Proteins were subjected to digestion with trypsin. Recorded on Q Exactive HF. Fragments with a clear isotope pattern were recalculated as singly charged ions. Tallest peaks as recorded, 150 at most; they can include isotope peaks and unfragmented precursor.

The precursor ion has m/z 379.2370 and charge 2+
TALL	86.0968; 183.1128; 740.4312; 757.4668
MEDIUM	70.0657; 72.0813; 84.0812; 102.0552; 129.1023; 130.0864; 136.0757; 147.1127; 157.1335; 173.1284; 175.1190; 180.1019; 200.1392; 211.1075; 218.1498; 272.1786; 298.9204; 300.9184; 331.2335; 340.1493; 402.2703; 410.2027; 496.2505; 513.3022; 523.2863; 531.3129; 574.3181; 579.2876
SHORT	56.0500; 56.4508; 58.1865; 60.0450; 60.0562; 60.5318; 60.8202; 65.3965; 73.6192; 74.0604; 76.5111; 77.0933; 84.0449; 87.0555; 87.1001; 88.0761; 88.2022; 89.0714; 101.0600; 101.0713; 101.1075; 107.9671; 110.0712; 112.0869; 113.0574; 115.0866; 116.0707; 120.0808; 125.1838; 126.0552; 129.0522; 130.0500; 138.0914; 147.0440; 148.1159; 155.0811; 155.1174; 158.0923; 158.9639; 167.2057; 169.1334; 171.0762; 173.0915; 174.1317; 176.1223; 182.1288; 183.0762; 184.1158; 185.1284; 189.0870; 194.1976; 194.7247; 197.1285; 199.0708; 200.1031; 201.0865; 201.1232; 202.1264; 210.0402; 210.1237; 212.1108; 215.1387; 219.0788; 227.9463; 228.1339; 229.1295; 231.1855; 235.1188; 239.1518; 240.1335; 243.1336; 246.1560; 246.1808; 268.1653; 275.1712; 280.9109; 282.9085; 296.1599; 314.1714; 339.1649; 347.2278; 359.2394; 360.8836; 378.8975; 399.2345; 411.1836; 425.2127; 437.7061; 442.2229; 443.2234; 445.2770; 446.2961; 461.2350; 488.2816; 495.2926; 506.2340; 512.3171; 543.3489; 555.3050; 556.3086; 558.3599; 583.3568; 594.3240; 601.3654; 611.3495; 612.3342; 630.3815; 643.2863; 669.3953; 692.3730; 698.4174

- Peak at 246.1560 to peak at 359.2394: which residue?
  The residue mass of leucine or isoleucine (L/I) is 113.0841, which matches the gap of 113.0834.

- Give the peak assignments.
  imm(Q-NH3) 84.04, imm(K-NH3) 84.08, imm(L/I) 86.10, imm(L/I) isotope 87.10, imm(Q) 101.07, a1 101.11, imm(R-NH3) 112.09, y1-NH3 158.09, y1 175.12, y1 isotope 176.12, b2-H2O 182.13, b2-NH3 183.11, b2-NH3 isotope 184.12, b2 200.14, y2-NH3 229.13, y2 246.16, y3 359.24, b4 399.23, b5-NH3 495.29, b5 512.32, b6 583.36, precursor 757.47

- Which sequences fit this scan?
  KAAQLAR (prob. 90%)

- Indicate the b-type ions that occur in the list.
  b2, b4, b5 and b6.

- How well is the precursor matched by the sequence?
  Taking 379.2376 as the calculated m/z, the error equals -1.5 ppm.

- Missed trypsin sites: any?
  n = 1; after K1.